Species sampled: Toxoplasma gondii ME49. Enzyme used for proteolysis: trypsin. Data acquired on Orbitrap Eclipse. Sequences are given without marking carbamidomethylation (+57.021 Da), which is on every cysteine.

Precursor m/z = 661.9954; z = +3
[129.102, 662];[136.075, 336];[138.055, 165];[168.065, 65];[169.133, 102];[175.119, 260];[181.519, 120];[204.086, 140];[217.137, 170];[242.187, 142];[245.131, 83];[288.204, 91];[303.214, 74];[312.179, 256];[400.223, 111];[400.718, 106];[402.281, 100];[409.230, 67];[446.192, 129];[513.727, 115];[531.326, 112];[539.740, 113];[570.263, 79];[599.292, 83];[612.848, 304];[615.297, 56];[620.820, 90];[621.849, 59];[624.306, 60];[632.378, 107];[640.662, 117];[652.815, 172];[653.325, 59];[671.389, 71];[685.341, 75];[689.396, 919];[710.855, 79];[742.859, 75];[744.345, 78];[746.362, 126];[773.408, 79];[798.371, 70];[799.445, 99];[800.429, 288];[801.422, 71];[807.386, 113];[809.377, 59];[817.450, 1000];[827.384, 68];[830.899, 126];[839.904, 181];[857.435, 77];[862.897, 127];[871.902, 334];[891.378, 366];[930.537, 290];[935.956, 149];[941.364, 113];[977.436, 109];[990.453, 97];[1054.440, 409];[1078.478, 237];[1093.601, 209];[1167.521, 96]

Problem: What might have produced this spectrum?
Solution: IKEEDEM(+15.99)YLQGTEVKR (prob. 0.99)

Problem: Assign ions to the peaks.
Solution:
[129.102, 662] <n/a>;[136.075, 336] <imm. Y>;[138.055, 165] <n/a>;[168.065, 65] <n/a>;[169.133, 102] <n/a>;[175.119, 260] <y1>;[181.519, 120] <n/a>;[204.086, 140] <n/a>;[217.137, 170] <n/a>;[242.187, 142] <b2>;[245.131, 83] <n/a>;[288.204, 91] <n/a>;[303.214, 74] <y2>;[312.179, 256] <n/a>;[400.223, 111] <y7-H2O++>;[400.718, 106] <y7-NH3++>;[402.281, 100] <y3>;[409.230, 67] <y7++>;[446.192, 129] <b7++>;[513.727, 115] <n/a>;[531.326, 112] <y4>;[539.740, 113] <n/a>;[570.263, 79] <n/a>;[599.292, 83] <n/a>;[612.848, 304] <n/a>;[615.297, 56] <b5>;[620.820, 90] <y10++>;[621.849, 59] <n/a>;[624.306, 60] <n/a>;[632.378, 107] <y5>;[640.662, 117] <p-CH4SO+++>;[652.815, 172] <n/a>;[653.325, 59] <n/a>;[671.389, 71] <y6-H2O>;[685.341, 75] <y11++>;[689.396, 919] <y6>;[710.855, 79] <y12-CH4SO++>;[742.859, 75] <y12++>;[744.345, 78] <b6>;[746.362, 126] <n/a>;[773.408, 79] <n/a>;[798.371, 70] <y13-H2O++>;[799.445, 99] <y7-H2O>;[800.429, 288] <y7-NH3>;[801.422, 71] <n/a>;[807.386, 113] <y13++>;[809.377, 59] <n/a>;[817.450, 1000] <y7>;[827.384, 68] <b7-CH4SO>;[830.899, 126] <n/a>;[839.904, 181] <y14-CH4SO++>;[857.435, 77] <n/a>;[862.897, 127] <y14-H2O++>;[871.902, 334] <y14++>;[891.378, 366] <b7>;[930.537, 290] <y8>;[935.956, 149] <y15++>;[941.364, 113] <n/a>;[977.436, 109] <n/a>;[990.453, 97] <n/a>;[1054.440, 409] <b8>;[1078.478, 237] <n/a>;[1093.601, 209] <y9>;[1167.521, 96] <b9>

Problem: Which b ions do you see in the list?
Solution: b2, b5, b6, b7, b8 and b9.

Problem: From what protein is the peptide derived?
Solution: Kinesin heavy chain, putative (TGME49_273560, A0A125YU28), residues 1129 to 1144.